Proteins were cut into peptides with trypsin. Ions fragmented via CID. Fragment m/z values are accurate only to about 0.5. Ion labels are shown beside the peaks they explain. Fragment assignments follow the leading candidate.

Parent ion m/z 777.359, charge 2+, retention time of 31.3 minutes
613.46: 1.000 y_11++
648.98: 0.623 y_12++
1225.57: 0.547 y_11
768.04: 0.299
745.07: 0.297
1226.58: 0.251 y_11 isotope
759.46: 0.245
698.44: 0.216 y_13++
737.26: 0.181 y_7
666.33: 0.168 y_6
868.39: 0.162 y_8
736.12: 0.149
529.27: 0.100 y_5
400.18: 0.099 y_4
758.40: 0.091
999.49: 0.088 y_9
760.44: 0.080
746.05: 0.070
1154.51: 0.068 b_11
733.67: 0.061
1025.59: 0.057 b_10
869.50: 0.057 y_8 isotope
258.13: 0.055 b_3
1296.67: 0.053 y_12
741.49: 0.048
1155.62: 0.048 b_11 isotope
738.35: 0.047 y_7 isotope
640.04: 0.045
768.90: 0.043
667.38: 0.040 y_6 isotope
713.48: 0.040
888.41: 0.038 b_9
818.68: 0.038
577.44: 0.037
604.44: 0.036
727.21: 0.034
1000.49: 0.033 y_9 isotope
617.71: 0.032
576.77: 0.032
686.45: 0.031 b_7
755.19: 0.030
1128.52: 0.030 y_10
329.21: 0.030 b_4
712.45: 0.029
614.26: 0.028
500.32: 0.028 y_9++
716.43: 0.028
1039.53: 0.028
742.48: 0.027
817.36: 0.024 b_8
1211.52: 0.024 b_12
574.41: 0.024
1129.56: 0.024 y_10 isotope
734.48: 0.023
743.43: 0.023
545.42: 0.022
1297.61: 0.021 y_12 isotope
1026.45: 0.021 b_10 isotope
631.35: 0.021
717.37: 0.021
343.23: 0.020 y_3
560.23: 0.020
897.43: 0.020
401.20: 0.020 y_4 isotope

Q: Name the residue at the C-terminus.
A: Residue: arginine (R).

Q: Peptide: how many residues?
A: 15 residues.

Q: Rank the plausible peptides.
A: SAVAPEMMAHEGPAR - 0.90

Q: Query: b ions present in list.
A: b3, b4, b7, b8, b9, b10, b11 and b12.

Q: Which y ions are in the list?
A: y3, y4, y5, y6, y7, y8, y9, y10, y11, y12 and y13.